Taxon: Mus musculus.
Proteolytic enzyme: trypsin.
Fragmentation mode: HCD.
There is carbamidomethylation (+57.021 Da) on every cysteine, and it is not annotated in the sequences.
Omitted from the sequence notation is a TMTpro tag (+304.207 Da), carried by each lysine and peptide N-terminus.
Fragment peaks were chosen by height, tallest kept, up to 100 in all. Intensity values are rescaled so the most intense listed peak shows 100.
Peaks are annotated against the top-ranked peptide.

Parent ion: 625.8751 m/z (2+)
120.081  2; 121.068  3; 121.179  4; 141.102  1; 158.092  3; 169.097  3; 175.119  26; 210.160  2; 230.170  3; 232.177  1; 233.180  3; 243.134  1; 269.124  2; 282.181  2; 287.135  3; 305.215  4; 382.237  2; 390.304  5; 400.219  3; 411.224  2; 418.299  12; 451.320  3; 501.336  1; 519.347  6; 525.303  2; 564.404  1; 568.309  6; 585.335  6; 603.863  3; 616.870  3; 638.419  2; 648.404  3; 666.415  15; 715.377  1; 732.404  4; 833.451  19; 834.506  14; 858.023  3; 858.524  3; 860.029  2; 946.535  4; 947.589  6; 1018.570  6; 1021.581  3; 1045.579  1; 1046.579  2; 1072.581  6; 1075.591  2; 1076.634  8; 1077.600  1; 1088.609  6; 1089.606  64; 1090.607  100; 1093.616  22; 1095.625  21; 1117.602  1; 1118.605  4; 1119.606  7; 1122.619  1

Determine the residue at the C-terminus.
Residue: arginine (R).

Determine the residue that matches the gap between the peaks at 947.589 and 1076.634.
The match is glutamate (E): gap 129.045, residue mass 129.043.

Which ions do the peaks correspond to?
175.119: y1 +R
585.335: y5
732.404: y6 +F
833.451: y7 +T
418.299: b1 +I
519.347: b2 +T
666.415: b3 +F
834.506: b5 +PA
947.589: b6 +L
1076.634: b7 +E
158.092: y1-NH3
287.135: y2-NH3
400.219: y3-NH3
568.309: y5-NH3
715.377: y6-NH3
501.336: b2-H2O
648.404: b3-H2O
390.304: a1
638.419: a3
616.870: parent-H2O++
282.181: int PAL
411.224: int PALE
120.081: Imm-F
305.215: intact tag

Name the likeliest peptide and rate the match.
{"ITFPALER": "secure"}

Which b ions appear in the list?
b1, b2, b3, b5, b6 and b7.

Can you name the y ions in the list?
y1, y5, y6 and y7.